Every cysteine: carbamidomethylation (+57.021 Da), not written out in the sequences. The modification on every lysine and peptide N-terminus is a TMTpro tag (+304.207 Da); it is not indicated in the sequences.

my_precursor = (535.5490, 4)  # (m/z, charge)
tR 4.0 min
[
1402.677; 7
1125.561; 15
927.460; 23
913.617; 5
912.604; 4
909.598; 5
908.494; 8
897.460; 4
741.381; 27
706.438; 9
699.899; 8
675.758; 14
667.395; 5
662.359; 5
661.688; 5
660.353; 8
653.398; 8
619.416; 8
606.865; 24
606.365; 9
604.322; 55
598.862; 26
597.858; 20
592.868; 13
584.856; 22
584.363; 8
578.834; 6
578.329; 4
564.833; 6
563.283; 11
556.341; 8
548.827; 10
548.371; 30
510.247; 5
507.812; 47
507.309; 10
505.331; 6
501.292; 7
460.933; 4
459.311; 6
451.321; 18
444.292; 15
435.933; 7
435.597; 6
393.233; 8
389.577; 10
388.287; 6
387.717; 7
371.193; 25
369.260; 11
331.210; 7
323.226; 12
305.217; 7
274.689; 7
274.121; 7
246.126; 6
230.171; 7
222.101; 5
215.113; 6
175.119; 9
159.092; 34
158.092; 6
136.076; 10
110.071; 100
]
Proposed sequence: KYNPTWHCIVGR (prob. 99%)
Mods: only the fixed ones
Calculated monoisotopic mass: 2138.1704 Da
Share of listed intensity explained: 58%
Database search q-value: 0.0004
Identified fragments:
[
1402.677; 7 "y11"
1125.561; 15 "y9"
927.460; 23 "y7"
913.617; 5 "unknown"
912.604; 4 "unknown"
909.598; 5 "unknown"
908.494; 8 "unknown"
897.460; 4 "unknown"
741.381; 27 "y6"
706.438; 9 "unknown"
699.899; 8 "b6^2"
675.758; 14 "unknown"
667.395; 5 "unknown"
662.359; 5 "unknown"
661.688; 5 "unknown"
660.353; 8 "unknown"
653.398; 8 "unknown"
619.416; 8 "unknown"
606.865; 24 "b5^2"
606.365; 9 "unknown"
604.322; 55 "y5"
598.862; 26 "unknown"
597.858; 20 "b5-18^2"
592.868; 13 "unknown"
584.856; 22 "unknown"
584.363; 8 "unknown"
578.834; 6 "unknown"
578.329; 4 "unknown"
564.833; 6 "unknown"
563.283; 11 "y9^2"
556.341; 8 "b4^2"
548.827; 10 "unknown"
548.371; 30 "unknown"
510.247; 5 "int HCIV"
507.812; 47 "b3^2"
507.309; 10 "unknown"
505.331; 6 "unknown"
501.292; 7 "unknown"
460.933; 4 "unknown"
459.311; 6 "unknown"
451.321; 18 "unknown"
444.292; 15 "y4"
435.933; 7 "unknown"
435.597; 6 "unknown"
393.233; 8 "unknown"
389.577; 10 "unknown"
388.287; 6 "unknown"
387.717; 7 "unknown"
371.193; 25 "y6^2"
369.260; 11 "b1^2"
331.210; 7 "y3"
323.226; 12 "unknown"
305.217; 7 "unknown"
274.689; 7 "unknown"
274.121; 7 "int CI"
246.126; 6 "int CI-28"
230.171; 7 "unknown"
222.101; 5 "unknown"
215.113; 6 "y2-17"
175.119; 9 "y1"
159.092; 34 "immonium W"
158.092; 6 "y1-17"
136.076; 10 "immonium Y"
110.071; 100 "immonium H"
]

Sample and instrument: The sample was taken from Homo sapiens. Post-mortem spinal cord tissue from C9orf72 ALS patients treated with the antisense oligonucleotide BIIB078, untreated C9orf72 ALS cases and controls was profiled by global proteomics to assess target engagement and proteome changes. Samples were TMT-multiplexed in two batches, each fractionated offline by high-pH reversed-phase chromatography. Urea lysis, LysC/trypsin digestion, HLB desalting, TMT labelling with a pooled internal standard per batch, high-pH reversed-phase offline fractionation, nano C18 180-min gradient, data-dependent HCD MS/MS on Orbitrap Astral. Experimental condition: run type: fraction series; material: spinal cord tissue; extract: high-pH reversed-phase peptide fraction; fraction: 23. Cleavage enzyme: trypsin. Setup: Orbitrap Astral, HCD.